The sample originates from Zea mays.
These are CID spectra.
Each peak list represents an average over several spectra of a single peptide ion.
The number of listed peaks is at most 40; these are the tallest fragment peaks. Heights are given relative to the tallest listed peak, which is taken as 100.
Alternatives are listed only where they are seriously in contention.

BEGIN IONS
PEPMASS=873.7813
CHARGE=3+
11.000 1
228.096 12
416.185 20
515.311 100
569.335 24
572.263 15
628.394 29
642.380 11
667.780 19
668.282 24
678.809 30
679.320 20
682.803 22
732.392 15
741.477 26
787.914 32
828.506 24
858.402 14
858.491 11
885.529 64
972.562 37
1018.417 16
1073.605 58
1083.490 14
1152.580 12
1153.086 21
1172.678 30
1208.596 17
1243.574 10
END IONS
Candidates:
1. SASAPSANSSSINC[+57.0215]IVTSGSLIPSLAK [good, 90%]
Modifications: carbamidomethylation on C14 | Chemical formula: C109H187N31O41S | Monoisotopic mass: 2618.3221 Da
Peaks accounted for: y5 515.311, y9 885.529, y11 1073.605, y10 972.562, y12 1172.678, y6 628.394, y7 741.477, y8 828.506, b7 572.263, b3-18 228.096